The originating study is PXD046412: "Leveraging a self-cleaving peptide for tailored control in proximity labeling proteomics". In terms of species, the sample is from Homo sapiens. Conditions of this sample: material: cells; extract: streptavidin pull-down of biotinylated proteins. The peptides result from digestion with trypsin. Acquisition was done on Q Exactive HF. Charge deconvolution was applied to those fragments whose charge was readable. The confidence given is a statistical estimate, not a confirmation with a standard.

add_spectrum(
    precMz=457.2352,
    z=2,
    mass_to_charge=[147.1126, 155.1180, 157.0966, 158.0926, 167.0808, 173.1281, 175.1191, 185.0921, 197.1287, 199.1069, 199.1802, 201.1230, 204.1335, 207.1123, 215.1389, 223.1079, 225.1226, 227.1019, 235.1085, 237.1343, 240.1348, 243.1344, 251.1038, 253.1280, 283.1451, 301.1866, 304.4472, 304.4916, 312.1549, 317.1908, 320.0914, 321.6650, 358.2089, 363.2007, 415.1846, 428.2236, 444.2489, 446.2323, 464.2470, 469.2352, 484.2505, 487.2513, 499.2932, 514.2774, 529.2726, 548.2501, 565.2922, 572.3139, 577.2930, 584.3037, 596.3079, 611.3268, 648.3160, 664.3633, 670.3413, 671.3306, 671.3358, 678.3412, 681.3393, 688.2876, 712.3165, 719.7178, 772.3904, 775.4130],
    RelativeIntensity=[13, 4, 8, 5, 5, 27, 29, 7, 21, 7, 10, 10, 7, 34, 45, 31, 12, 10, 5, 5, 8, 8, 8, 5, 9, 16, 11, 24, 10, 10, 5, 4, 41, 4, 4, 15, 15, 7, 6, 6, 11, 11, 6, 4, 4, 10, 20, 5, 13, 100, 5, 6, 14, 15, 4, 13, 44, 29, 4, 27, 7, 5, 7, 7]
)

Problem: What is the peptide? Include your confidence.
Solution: ELSPEGPGK, probability 0.99

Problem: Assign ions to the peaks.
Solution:
y1	147.1126
y2	204.1335
a2	215.1389
b2-H2O	225.1226
b2	243.1344
y3	301.1866
b3-H2O	312.1549
y4	358.2089
y5-H2O	469.2352
y5	487.2513
y6	584.3037
y7	671.3358